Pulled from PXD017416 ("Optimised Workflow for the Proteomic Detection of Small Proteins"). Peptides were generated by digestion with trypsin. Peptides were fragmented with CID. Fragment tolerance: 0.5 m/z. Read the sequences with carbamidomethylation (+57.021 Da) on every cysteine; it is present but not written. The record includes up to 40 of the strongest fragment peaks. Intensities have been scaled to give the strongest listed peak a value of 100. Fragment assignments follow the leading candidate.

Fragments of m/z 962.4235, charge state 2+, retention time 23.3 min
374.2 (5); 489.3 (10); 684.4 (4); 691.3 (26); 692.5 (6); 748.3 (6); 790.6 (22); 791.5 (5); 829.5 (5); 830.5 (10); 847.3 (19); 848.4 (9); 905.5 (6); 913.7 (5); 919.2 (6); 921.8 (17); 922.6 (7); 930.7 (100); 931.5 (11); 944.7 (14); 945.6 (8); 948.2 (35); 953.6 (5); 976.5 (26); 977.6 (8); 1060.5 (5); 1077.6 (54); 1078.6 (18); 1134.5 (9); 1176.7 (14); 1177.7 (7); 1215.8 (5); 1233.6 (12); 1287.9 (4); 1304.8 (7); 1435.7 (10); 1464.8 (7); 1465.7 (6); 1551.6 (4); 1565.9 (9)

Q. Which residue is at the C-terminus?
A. Lysine, i.e. K.

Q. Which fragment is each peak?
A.
374.2,y3
489.3,y4
691.3,y6
790.6,y7
976.5,y9
1077.6,y10
1176.7,y11
1304.8,y12
1464.8,y13
1565.9,y14
748.3,b6
847.3,b7
948.2,b8
1134.5,b10
1233.6,b11
1435.7,b13
1060.5,y10-NH3
1287.9,y12-NH3
829.5,b7-H2O
830.5,b7-NH3
953.6,precursor-H2O++
692.5,y6 iso1
791.5,y7 iso1
848.4,b7 iso1
1078.6,y10 iso1
1177.7,y11 iso1
1465.7,y13 iso1

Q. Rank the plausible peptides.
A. PNM(ox)TCQVTGEVSDDNLK, firm, 99%

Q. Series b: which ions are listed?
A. b6, b7, b8, b10, b11 and b13.